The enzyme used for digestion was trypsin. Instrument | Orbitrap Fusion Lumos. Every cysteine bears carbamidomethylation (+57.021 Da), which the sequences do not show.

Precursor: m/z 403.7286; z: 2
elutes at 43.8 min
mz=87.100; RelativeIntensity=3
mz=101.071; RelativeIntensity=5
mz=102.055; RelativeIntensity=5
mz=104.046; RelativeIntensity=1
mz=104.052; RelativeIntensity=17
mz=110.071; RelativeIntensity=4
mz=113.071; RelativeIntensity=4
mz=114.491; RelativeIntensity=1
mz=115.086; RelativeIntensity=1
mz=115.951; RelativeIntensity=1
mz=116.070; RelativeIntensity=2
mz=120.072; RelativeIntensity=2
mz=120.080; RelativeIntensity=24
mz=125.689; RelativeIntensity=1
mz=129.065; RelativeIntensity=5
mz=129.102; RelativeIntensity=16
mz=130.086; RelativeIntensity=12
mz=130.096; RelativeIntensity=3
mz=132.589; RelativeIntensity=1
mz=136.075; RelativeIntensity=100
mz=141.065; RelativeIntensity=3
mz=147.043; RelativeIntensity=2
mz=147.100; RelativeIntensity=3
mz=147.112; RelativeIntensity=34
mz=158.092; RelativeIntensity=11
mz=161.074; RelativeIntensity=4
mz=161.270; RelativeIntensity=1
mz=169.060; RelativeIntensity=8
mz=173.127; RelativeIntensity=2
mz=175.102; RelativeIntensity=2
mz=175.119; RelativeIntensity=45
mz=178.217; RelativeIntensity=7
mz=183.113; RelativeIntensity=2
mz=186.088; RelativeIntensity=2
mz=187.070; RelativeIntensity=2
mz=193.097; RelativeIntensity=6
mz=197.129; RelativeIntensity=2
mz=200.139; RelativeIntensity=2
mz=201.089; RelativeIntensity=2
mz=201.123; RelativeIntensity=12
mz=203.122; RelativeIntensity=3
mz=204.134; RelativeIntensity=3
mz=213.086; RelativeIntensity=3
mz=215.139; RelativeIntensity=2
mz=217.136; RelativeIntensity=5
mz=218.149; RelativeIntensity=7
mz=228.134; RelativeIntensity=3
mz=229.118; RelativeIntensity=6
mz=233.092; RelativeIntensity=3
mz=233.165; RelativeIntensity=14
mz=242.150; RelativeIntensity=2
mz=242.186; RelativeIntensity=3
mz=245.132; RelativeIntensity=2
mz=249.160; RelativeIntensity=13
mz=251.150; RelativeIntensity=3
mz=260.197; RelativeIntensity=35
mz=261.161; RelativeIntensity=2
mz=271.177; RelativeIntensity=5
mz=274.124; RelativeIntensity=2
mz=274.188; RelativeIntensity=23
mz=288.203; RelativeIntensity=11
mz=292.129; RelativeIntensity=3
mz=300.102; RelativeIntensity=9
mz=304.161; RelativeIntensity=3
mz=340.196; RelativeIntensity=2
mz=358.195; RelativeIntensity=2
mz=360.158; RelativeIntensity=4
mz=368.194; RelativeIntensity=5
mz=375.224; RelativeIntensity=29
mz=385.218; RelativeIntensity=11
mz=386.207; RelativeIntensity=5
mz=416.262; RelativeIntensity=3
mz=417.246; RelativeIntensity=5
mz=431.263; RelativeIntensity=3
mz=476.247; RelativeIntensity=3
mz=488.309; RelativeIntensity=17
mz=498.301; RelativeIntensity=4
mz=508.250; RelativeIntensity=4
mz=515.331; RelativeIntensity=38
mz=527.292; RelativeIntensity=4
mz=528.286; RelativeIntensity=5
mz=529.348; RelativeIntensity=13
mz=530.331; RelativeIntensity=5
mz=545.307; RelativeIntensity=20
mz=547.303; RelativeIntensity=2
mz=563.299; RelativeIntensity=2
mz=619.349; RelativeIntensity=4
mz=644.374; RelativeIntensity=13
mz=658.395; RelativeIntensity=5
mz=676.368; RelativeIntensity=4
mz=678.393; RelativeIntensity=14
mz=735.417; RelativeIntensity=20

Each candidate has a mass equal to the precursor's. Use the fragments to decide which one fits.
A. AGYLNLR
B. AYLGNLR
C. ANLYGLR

A fits best. b and y ions matched: 7 for A, 3 for B and 4 for C.

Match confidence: 95%
Peak assignments:
* 175.119 = y1
* 288.203 = y2
* 515.331 = y4
* 678.393 = y5
* 735.417 = y6
* 129.065 = b2
* 292.129 = b3
* 158.092 = y1-NH3
* 271.177 = y2-NH3
* 385.218 = y3-NH3
* 498.301 = y4-NH3
* 101.071 = a2
* 136.075 = Imm-Y